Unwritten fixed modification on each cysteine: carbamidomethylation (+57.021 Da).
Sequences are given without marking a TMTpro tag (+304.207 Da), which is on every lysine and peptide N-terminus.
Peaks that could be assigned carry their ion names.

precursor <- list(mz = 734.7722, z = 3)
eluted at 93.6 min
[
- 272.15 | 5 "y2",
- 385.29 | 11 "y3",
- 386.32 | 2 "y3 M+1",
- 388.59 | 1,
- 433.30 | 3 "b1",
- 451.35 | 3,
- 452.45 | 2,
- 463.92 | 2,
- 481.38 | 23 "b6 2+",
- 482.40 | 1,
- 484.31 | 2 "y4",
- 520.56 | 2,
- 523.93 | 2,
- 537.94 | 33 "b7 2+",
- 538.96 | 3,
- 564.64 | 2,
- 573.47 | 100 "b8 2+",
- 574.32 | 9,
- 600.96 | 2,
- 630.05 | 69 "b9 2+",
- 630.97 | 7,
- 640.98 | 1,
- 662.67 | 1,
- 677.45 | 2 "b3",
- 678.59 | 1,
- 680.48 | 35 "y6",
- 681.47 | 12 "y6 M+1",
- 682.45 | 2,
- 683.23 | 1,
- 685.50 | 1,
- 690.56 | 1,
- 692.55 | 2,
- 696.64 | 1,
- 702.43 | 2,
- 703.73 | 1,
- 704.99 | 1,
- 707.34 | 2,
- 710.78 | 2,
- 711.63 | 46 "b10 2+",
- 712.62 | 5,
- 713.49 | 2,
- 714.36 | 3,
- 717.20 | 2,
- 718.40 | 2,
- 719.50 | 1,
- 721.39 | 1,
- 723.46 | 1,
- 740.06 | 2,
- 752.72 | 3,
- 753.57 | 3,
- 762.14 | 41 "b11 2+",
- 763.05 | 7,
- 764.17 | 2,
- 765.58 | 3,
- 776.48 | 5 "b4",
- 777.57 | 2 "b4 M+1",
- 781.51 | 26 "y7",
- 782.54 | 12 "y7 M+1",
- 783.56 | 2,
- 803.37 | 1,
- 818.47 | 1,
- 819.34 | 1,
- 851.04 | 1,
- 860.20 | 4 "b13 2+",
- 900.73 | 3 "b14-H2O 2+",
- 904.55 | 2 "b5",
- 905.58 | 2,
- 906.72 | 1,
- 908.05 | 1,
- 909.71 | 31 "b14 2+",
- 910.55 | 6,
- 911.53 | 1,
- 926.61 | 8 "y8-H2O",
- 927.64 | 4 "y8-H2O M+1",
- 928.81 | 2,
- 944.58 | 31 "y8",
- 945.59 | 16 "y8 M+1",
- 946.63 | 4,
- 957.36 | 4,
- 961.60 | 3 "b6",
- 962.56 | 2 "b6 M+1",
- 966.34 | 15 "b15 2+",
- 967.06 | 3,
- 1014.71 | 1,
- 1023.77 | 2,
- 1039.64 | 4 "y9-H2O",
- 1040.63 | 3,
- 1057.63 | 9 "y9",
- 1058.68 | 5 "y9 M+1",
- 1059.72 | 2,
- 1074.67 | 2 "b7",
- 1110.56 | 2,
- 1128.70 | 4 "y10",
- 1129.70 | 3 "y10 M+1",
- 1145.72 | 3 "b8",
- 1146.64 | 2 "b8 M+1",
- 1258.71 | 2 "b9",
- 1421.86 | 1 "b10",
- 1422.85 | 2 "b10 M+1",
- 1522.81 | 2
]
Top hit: QPFVQGLALYTPVVLPR
Confidence: secure
Modifications: only the fixed ones | Calculated monoisotopic mass: 2201.2897 Da | Mass error: +2.3 ppm | Matched intensity: 81% | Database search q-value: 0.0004 | From protein: Angiotensinogen (AGT, P01019) | Protein positions: 212-228 | Measured neutral mass: 2201.295 Da

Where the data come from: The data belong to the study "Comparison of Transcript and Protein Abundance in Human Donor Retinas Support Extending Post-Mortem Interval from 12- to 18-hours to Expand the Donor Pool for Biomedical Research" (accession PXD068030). Sample source (organism): Homo sapiens. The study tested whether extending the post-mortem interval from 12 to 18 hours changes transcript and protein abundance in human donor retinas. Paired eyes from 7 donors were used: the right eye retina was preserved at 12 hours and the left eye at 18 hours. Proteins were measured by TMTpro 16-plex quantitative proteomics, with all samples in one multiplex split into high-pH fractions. Sample conditions: material: retina (macular punch inferior to fovea); mixed in multiplex: post-mortem interval 12 h and 18 h, 7 donors; fraction: high pH fraction 34% acetonitrile. Enzyme: trypsin. Recorded with CID fragmentation (instrument: Orbitrap Eclipse). Low-resolution MS/MS; allow 0.5 m/z on fragment masses.